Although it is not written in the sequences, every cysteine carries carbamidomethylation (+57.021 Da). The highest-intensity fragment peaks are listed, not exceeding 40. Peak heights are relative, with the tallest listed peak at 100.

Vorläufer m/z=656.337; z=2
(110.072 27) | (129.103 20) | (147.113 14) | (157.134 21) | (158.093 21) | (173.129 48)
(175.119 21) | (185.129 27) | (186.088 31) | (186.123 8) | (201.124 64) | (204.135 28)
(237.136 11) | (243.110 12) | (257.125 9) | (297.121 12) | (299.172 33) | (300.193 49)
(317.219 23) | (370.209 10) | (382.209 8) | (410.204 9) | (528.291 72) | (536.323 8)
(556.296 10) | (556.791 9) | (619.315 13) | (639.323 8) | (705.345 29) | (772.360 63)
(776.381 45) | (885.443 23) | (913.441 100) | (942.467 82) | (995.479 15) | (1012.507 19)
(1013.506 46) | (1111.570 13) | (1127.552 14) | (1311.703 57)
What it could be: {"LANAGLDEPQQR": 0.99}
Molecular formula: C54H90N18O20 | Calculated monoisotopic mass: 1310.6579 Da | Intensity explained: 44% | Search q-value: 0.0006 | Protein match: Eukaryotic translation initiation factor 3 subunit M (SMACR_00633, A0A8S8ZYU7) | Precursor neutral mass: 1310.659 Da
Ion assignments:
(110.072 27) = ? | (129.103 20) = ? | (147.113 14) = ? | (157.134 21) = a2 | (158.093 21) = y1-17 | (173.129 48) = ?
(175.119 21) = y1 | (185.129 27) = b2 | (186.088 31) = AN internal | (186.123 8) = ? | (201.124 64) = ? | (204.135 28) = ?
(237.136 11) = ? | (243.110 12) = NAG internal | (257.125 9) = QQ internal | (297.121 12) = ? | (299.172 33) = b3 | (300.193 49) = ?
(317.219 23) = ? | (370.209 10) = b4 | (382.209 8) = ? | (410.204 9) = b5-17 | (528.291 72) = y4 | (536.323 8) = ?
(556.296 10) = ? | (556.791 9) = ? | (619.315 13) = ? | (639.323 8) = y5-18 | (705.345 29) = ? | (772.360 63) = y6
(776.381 45) = ? | (885.443 23) = y7 | (913.441 100) = ? | (942.467 82) = y8 | (995.479 15) = ? | (1012.507 19) = ?
(1013.506 46) = y9 | (1111.570 13) = ? | (1127.552 14) = y10 | (1311.703 57) = ?

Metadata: The sample derives from Sordaria macrospora. Experimental condition: material: mycelium; medium: Sordaria Westergaard's medium with 50 nM biotin and 40 mg/L arginine; time: 4 days growth; treatment: biotin boost 10 µM, 30 min; extract: biotin affinity purification (Strep-Tactin). For digestion, trypsin was used. The mass spectrometer used for acquisition was Q Exactive HF. Fragments with a clear isotope pattern were recalculated as singly charged ions.